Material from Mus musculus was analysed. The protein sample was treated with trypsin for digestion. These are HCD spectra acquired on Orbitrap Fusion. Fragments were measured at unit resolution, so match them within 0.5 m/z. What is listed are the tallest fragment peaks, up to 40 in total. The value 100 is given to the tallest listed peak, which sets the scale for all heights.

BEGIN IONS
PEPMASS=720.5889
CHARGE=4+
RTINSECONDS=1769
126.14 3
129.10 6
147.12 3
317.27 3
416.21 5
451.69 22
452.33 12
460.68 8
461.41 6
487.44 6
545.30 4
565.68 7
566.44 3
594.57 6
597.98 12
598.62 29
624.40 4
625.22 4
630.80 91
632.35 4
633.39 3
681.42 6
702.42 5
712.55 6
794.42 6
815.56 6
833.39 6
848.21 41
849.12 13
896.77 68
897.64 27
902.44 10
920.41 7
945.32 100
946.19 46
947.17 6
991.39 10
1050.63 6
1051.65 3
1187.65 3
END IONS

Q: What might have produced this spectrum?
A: DGKDESSNSAPPPWSHHGQALGGSYGLK
Chance of being right: 0.99
Other candidates: n/a

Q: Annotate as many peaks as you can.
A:
| m/z | ion |
|---|---|
| 129.10 | y1-H2O |
| 147.12 | y1 |
| 317.27 | y3 |
| 416.21 | b4 |
| 451.69 | b9-H2O^2 |
| 460.68 | b9^2 |
| 545.30 | b5 |
| 594.57 | y12^2 |
| 597.98 | y17^3 |
| 624.40 | y6 |
| 630.80 | y18^3 |
| 632.35 | b6 |
| 681.42 | y7 |
| 794.42 | y8 |
| 833.39 | b8 |
| 848.21 | y16^2 |
| 896.77 | y17^2 |
| 902.44 | b9-H2O |
| 920.41 | b9 |
| 945.32 | y18^2 |
| 991.39 | b10 |
| 1050.63 | y11 |
| 1051.65 | y11 iso1 |
| 1187.65 | y12 |